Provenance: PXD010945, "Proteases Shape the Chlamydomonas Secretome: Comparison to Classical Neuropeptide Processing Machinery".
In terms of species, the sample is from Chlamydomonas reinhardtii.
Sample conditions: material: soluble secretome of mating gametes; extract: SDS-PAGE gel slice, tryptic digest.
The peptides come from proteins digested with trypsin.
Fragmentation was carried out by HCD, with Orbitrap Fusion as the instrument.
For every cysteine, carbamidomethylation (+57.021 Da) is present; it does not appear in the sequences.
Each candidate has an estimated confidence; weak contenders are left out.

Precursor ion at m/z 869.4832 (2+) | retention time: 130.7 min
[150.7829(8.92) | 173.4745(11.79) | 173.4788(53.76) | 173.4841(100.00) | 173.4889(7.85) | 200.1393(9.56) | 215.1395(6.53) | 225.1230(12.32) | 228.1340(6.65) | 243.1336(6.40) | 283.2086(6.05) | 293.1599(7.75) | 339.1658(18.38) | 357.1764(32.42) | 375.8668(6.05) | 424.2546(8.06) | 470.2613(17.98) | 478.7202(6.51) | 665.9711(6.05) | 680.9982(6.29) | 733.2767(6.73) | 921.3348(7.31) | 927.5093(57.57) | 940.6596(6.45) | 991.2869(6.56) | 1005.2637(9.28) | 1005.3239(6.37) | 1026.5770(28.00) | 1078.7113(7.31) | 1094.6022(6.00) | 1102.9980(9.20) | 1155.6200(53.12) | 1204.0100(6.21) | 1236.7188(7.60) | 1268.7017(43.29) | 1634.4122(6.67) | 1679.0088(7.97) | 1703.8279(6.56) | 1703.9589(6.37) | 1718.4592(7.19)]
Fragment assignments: 200.1393 (int. LN-CO); 215.1395 (a2); 225.1230 (b2-H2O); 228.1340 (int. LN); 243.1336 (b2); 339.1658 (b3-H2O); 357.1764 (b3); 470.2613 (b4); 927.5093 (y7); 1026.5770 (y8); 1155.6200 (y9); 1268.7017 (y10)
Proposed peptides:
1) ELNIIEVPTFIFFR | 90%
Modifications: none; Molecular formula: C85H128N18O21; Monoisotopic mass: 1736.9501 Da; Share of listed intensity explained: 46%; Order taken from the database: E1-L2, P8-R14